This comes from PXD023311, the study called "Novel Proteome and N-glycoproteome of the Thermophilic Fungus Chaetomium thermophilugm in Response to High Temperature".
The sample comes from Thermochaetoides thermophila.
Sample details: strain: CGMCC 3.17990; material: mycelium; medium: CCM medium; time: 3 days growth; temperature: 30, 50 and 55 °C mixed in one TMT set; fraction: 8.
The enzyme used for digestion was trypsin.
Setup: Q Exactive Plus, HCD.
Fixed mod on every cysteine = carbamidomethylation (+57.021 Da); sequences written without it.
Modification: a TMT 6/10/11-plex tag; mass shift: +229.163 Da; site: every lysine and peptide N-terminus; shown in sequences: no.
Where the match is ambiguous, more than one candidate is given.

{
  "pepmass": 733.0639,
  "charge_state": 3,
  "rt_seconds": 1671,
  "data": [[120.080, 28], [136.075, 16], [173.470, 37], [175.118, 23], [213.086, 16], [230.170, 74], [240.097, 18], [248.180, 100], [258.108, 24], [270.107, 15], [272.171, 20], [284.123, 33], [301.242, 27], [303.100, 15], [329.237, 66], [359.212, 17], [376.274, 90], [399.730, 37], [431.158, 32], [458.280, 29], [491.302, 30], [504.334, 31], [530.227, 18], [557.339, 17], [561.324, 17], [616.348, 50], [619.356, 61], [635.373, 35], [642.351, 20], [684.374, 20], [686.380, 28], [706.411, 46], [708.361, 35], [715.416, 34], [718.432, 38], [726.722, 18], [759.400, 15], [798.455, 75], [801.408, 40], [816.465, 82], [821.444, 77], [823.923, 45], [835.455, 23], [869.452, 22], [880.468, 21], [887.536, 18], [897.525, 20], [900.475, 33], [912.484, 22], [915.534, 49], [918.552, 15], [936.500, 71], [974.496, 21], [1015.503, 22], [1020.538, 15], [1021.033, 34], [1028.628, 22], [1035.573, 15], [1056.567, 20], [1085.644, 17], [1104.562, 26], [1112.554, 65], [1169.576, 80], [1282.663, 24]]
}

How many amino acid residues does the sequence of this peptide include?
Length: 19 residues.

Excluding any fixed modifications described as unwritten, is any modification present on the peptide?
Modifications to report: none.

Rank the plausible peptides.
GISEVTVLGPDVDETALPR
Reliability: confident

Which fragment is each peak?
* 175.118 = y1
* 272.171 = y2
* 557.339 = y5
* 686.380 = y6
* 801.408 = y7
* 900.475 = y8
* 1015.503 = y9
* 1112.554 = y10
* 1169.576 = y11
* 1282.663 = y12
* 616.348 = b4
* 715.416 = b5
* 816.465 = b6
* 915.534 = b7
* 1085.644 = b9
* 798.455 = b6-H2O
* 897.525 = b7-H2O
* 887.536 = a7
* 270.107 = int GPD
* 230.170 = intact tag

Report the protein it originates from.
Valine--tRNA ligase, mitochondrial (CTHT_0011860, G0S102, Chaetomium thermophilum), residues 923 to 941.